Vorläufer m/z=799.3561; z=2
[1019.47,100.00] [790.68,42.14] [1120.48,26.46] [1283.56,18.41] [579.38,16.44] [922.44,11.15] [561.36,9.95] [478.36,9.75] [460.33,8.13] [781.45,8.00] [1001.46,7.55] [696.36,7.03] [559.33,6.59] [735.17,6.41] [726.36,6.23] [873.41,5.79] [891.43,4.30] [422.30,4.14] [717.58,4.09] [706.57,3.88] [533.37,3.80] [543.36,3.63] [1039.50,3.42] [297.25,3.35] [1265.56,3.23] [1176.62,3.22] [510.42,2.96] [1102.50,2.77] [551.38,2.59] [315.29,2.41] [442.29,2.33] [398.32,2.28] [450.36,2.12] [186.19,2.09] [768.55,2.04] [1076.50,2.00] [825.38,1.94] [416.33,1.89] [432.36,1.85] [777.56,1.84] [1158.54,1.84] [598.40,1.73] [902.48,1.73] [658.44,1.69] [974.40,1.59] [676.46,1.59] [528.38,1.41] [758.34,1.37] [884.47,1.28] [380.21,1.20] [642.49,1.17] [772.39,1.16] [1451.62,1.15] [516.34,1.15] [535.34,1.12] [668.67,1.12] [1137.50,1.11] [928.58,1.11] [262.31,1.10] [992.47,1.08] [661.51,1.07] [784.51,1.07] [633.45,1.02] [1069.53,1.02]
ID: EGKYTPPEHHC[Carbamidomethyl]DK (confidence 99%)
Formula: C68H100N20O23S
Monoisotopic mass: 1596.6991 Da
Mass error: -0.9 ppm
Intensity explained: 79%
Source protein: NADH dehydrogenase [ubiquinone] iron-sulfur protein 5 (NDUFS5, A0A6J0UDM3)
Species: Pogona vitticeps
Order not fixed by the main ion series: P7-E8, C11-K13
Matched peaks: b3-H2O = 297.25, b3 = 315.29, y3 = 422.30, a4 = 450.36, b4-H2O = 460.33, b4 = 478.36, y8++ = 510.42, a5 = 551.38, y4 = 559.33, b5-H2O = 561.36, b5 = 579.38, y5 = 696.36, y11++ = 706.57, y12++ = 735.17, precursor-H2O++ = 790.68, b8-H2O = 884.47, b8 = 902.48, y7 = 922.44, y8-H2O = 1001.46, y8 = 1019.47, b9 = 1039.50, y9-H2O = 1102.50, y9 = 1120.48, b10 = 1176.62, y10-H2O = 1265.56, y10 = 1283.56

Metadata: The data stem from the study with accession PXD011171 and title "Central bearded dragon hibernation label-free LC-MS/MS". Source organism: Pogona vitticeps. Tissue homogenized in RIPA buffer with protease inhibitors, trypsin digestion, nanoLC C18 60 min gradient, Orbitrap Fusion Lumos positive DDA, HCD with ion-trap MS2, label-free quantification, Mascot search. Protease: trypsin. Recorded on Orbitrap Fusion Lumos. Low-resolution MS/MS; allow 0.5 m/z on fragment masses.